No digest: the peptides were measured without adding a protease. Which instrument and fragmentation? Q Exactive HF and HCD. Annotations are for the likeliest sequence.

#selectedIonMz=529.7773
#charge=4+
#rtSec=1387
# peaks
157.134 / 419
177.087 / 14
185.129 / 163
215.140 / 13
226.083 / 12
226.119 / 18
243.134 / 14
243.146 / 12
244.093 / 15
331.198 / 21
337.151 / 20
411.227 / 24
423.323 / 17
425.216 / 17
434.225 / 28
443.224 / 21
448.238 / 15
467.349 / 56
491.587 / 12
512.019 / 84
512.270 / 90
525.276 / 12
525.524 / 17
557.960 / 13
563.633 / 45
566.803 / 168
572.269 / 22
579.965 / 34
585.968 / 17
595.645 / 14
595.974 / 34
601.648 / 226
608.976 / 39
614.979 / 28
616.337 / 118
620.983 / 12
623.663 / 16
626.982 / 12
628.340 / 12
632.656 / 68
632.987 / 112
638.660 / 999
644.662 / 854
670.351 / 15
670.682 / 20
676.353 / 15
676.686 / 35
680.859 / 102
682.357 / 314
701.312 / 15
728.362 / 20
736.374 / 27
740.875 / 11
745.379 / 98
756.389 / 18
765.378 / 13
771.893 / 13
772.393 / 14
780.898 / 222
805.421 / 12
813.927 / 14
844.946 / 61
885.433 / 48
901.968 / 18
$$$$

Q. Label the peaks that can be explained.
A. 177.087 -> y2; 434.225 -> y4; 331.198 -> y6²⁺; 566.803 -> y10²⁺; 616.337 -> y11²⁺; 411.227 -> y11³⁺; 680.859 -> y12²⁺; 745.379 -> y13²⁺; 780.898 -> y14²⁺; 844.946 -> y15²⁺; 563.633 -> y15³⁺; 901.968 -> y16²⁺; 601.648 -> y16³⁺; 644.662 -> y17³⁺; 682.357 -> y18³⁺; 512.019 -> y18⁴⁺; 185.129 -> b2; 756.389 -> b7; 885.433 -> b8; 443.224 -> b8²⁺; 728.362 -> b13²⁺; 676.353 -> b18³⁺; 736.374 -> y13-H2O²⁺; 771.893 -> y14-H2O²⁺; 772.393 -> y14-NH3²⁺; 157.134 -> a2; 525.276 -> precursor-H2O⁴⁺; 525.524 -> precursor-NH3⁴⁺; 215.140 -> LE-CO internal; 226.083 -> EN-H2O internal; 243.134 -> LE internal; 243.146 -> NK internal; 244.093 -> EN internal; 512.270 -> y18⁴⁺+i; 676.686 -> b18³⁺+i

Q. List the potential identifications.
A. ALENKAEEVGEREVKKESA, probability 99%